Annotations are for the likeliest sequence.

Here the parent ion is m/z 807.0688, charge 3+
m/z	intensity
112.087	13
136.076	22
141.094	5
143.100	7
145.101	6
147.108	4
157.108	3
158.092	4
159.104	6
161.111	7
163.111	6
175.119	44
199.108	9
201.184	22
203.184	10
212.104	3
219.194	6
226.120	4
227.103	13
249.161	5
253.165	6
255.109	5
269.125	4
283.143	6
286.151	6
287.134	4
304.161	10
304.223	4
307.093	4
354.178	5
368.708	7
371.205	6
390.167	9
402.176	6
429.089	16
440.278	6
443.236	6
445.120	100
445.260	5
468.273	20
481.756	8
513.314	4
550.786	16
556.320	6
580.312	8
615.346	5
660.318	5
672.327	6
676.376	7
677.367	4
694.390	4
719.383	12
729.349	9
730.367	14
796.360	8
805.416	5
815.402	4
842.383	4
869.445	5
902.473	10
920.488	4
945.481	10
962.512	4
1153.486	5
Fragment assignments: 175.119 -> y1, 304.161 -> y2, 368.708 -> y5++, 962.512 -> y7, 481.756 -> y7++, 660.318 -> y10++, 468.273 -> b1, 615.346 -> b2, 730.367 -> b3, 550.786 -> b6++, 672.327 -> b8++, 729.349 -> b9++, 157.108 -> y1-H2O, 158.092 -> y1-NH3, 286.151 -> y2-H2O, 287.134 -> y2-NH3, 443.236 -> y3-NH3, 556.320 -> y4-NH3, 719.383 -> y5-NH3, 945.481 -> y7-NH3, 869.445 -> b4-NH3, 440.278 -> a1, 371.205 -> internal-DRV, 390.167 -> internal-PEY, 112.087 -> imm R-NH3, 136.076 -> imm Y
Leading candidate: (+304.21)-YFDRVDENNPEYLRER
Match confidence: 99%
Competing matches: none found
Elemental formula: C99[13C]7H159N30[15N]O34 | Calculated monoisotopic mass: 2418.1871 Da | Error: -1.0 ppm | Cleavages seen: 9 of 15 | From protein: Alpha-adducin (Add1, Q63028) | Position in protein: 24-39 | Observed mass: 2418.185 Da | Residues whose order the peaks leave open: R4-D6, E7-N8, P10-E11, Y12-R14

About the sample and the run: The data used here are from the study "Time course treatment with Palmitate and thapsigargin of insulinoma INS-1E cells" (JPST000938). Biological source: Rattus rattus. The sample: material: INS-1E insulinoma cells; strain: INS-1E. Proteins were proteolysed with trypsin. Fragmentation was carried out by HCD, with LTQ Orbitrap Velos as the instrument.